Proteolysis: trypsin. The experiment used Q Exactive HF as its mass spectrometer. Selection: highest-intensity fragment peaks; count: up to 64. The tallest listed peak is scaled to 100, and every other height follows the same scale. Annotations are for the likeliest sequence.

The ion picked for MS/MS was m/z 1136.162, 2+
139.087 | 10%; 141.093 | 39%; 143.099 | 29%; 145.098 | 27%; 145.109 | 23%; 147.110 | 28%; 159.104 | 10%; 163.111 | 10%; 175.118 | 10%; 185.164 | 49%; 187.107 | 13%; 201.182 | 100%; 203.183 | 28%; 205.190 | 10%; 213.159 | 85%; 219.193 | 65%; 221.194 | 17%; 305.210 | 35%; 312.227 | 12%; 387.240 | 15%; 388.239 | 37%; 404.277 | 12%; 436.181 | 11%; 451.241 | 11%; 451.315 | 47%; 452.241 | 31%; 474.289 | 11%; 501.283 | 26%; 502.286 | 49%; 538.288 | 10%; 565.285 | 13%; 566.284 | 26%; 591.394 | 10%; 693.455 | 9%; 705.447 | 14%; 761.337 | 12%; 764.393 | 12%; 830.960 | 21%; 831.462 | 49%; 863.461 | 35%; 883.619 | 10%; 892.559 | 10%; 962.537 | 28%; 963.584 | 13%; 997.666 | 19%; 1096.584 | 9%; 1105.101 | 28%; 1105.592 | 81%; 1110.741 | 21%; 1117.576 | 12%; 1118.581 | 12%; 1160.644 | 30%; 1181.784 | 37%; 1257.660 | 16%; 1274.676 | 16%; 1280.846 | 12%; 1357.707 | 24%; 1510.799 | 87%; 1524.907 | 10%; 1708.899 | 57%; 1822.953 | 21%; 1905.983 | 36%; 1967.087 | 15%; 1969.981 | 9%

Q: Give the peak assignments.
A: 451.32 [y1] | 883.62 [y2] | 997.67 [y3] | 1110.74 [y4] | 1181.78 [y5] | 1280.85 [y6] | 705.45 [y7++] | 1524.91 [y8] | 213.16 [b2] | 312.23 [b3] | 1274.68 [b12] | 185.16 [a2] | 436.18 [int. SSNF] | 305.21 [cleaved tag]

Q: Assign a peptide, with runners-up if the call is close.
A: VLVSSNFDEVALNK[+304.2054]K[+304.2054] [0.99]

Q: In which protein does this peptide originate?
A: Protein disulfide-isomerase (C7M84_022855, A0A423U5I3), residues 402 to 416; number of other genes with the same peptide: 1.